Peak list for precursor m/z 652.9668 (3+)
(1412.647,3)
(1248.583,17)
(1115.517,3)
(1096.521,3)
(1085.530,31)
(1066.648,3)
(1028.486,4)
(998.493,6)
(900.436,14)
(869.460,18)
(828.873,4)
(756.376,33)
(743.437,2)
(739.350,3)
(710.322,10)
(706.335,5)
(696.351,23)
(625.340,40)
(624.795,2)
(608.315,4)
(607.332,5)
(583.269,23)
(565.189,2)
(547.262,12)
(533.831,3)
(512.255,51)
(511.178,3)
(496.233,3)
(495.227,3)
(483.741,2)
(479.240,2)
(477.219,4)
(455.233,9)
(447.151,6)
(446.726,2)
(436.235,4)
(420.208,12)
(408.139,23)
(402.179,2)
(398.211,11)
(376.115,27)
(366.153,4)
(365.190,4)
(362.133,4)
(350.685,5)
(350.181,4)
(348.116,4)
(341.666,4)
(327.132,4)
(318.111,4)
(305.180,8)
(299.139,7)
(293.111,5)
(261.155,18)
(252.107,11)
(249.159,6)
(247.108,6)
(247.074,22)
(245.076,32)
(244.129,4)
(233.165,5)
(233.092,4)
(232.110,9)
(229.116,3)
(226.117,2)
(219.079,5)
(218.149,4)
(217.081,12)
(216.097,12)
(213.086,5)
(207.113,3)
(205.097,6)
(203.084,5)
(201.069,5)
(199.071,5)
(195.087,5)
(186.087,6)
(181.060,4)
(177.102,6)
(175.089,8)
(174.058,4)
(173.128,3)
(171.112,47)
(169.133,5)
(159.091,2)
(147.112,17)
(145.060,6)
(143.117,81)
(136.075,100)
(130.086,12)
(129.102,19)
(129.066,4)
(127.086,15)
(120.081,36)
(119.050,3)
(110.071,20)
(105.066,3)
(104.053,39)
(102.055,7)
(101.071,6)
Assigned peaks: 102.055 Imm-E, 104.053 Imm-M, 110.071 Imm-H, 129.102 y1-18, 130.086 y1-17, 136.075 Imm-Y, 143.117 a2, 147.112 y1, 171.112 b2, 175.089 int. AM-28, 195.087 int. GH, 199.071 int. SE-18, 203.084 int. AM, 217.081 int. SE, 219.079 int. MD-28, 244.129 y2-17, 245.076 int. DE, 247.074 int. MD, 252.107 int. HN, 261.155 y2, 293.111 int. EY, 299.139 int. YY-28, 318.111 int. AMD, 327.132 int. YY, 365.190 int. LGGH, 366.153 int. GGHN, 376.115 int. MDE, 398.211 y3, 408.139 int. DEY, 447.151 int. AMDE, 455.233 y4, 495.227 y5-17, 512.255 y5, 608.315 y6-17, 624.795 y11^2, 625.340 y6, 706.335 y12^2, 739.350 y7-17, 756.376 y7, 869.460 y8, 998.493 y9, 1085.530 y10, 1248.583 y11
ID: VAMDEYYSELMLGGHNK (99%)
Elemental formula: C85H129N21O28S2 | Theoretical neutral mass: 1955.8757 Da | Mass error: +1.4 ppm | Explained intensity: 69% | Bond coverage: 13 of 16 | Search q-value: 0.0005

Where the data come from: Peptides were produced with trypsin as the protease. Mass spectrometer: Q Exactive. Processing: isotope clusters collapsed and converted to charge 1; other peaks left as measured.